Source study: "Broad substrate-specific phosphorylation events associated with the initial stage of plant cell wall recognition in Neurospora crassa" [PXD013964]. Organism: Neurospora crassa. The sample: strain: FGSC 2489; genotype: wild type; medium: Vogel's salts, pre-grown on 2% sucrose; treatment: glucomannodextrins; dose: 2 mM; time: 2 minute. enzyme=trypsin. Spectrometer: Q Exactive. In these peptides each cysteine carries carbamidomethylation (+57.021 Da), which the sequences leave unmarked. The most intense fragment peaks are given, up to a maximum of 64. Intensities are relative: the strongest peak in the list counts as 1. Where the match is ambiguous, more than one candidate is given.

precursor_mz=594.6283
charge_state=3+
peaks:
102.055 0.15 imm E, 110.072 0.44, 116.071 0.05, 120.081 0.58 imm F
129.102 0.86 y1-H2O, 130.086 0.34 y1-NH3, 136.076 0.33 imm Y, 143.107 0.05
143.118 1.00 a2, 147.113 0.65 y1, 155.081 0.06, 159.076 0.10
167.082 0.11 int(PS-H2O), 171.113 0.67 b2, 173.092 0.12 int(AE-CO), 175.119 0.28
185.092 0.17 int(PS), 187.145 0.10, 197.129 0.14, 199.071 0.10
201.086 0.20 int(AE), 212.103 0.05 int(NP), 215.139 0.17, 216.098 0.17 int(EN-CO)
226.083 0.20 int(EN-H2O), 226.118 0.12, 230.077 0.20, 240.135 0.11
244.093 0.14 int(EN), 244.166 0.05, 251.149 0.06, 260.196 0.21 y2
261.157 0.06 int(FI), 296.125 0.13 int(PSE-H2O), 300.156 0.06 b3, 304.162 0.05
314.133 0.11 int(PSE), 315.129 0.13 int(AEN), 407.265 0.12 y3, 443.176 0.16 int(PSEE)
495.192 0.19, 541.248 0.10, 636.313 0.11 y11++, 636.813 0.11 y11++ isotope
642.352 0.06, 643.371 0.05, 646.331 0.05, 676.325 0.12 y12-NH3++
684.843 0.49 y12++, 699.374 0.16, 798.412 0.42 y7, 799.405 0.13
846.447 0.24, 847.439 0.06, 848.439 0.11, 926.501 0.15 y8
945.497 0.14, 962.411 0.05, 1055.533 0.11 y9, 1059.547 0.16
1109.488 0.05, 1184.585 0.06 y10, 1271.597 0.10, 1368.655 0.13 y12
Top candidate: VAENPSEEKGNGYFIK
Confidence in the match: almost certain, 99%
Modified residues: none
Calculated monoisotopic mass: 1780.8632 Da
Bonds covered: 11 of 15
Neutral mass: 1780.863 Da
Order not fixed by the main ion series: V1-A2, G10-Y13